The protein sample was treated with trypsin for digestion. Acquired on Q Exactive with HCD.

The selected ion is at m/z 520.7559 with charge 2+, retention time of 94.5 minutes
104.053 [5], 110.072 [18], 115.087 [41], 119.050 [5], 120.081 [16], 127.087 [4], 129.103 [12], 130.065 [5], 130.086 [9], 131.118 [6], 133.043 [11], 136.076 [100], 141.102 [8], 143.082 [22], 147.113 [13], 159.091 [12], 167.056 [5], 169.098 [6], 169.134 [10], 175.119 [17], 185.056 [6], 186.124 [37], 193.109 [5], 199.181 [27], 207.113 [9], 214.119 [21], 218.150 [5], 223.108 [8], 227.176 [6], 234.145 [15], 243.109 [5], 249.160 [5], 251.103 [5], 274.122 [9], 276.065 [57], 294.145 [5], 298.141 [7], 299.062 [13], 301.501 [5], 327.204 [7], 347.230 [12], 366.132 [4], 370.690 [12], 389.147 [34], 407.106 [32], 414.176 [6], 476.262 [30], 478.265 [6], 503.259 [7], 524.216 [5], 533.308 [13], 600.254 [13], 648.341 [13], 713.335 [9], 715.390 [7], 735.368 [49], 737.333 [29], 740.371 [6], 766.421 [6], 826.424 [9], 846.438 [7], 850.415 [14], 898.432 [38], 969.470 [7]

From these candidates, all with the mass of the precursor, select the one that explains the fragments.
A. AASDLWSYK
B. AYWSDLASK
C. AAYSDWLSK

Option C.

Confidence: 99%
Fragment annotation: 147.113: y1 | 234.145: y2 | 347.230: y3 | 533.308: y4 | 648.341: y5 | 735.368: y6 | 898.432: y7 | 969.470: y8 | 143.082: b2 | 129.103: y1-H2O | 130.086: y1-NH3 | 115.087: a2 | 366.132: int YSD | 389.147: int SDW | 136.076: immonium Y | 159.091: immonium W